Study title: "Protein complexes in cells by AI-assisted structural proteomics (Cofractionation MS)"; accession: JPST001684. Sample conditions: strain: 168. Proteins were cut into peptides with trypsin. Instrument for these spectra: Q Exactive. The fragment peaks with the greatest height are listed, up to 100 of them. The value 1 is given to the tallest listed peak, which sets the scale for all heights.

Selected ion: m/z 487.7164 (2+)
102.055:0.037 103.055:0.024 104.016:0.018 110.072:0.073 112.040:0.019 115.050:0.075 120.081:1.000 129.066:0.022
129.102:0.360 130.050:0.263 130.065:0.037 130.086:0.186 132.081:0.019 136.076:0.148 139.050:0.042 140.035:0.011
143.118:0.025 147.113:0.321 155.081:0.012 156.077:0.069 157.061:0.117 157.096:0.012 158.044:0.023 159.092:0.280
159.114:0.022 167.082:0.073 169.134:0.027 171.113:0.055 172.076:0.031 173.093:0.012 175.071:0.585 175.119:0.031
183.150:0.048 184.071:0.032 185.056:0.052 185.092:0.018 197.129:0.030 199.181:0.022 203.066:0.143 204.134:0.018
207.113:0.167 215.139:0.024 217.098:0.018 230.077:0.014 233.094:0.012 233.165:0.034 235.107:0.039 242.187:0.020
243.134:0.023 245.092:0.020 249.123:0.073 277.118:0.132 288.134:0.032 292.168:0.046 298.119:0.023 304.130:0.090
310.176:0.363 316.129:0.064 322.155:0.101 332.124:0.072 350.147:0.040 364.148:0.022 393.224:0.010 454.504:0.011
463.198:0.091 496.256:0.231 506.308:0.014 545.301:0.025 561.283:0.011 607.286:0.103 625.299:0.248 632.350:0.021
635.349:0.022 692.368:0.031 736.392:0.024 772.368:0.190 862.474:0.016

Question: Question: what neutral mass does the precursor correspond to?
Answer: The value is 973.418 Da, the product of (m/z − 1.00728) and 2.

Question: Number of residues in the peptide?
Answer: A total of 7 residues.

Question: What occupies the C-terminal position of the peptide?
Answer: Lysine, i.e. K.

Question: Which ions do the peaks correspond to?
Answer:
ion	m/z
y1	147.113
y2	310.176
y3	496.256
y4	625.299
y5	772.368
b2	203.066
y1-H2O	129.102
y1-NH3	130.086
y2-H2O	292.168
y4-H2O	607.286
b2-H2O	185.056
b3-H2O	332.124
a2	175.071
SF-CO internal	207.113
SF-H2O internal	217.098
SF internal	235.107
FE-CO internal	249.123
FE internal	277.118
EW-CO internal	288.134
EW-H2O internal	298.119
EW internal	316.129
WY-CO internal	322.155
WY internal	350.147
SFE internal	364.148
FEW internal	463.198
imm. E	102.055
imm. F	120.081
imm. Y	136.076
imm. W	159.092

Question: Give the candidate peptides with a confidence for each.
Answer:
1) DSFEWYK, 99%

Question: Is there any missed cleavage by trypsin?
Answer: No missed cleavages.

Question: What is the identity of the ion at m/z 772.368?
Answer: m/z 772.368 represents y5, namely the last 5 residues (FEWYK), charge 1+.

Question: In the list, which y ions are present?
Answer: y1, y2, y3, y4 and y5.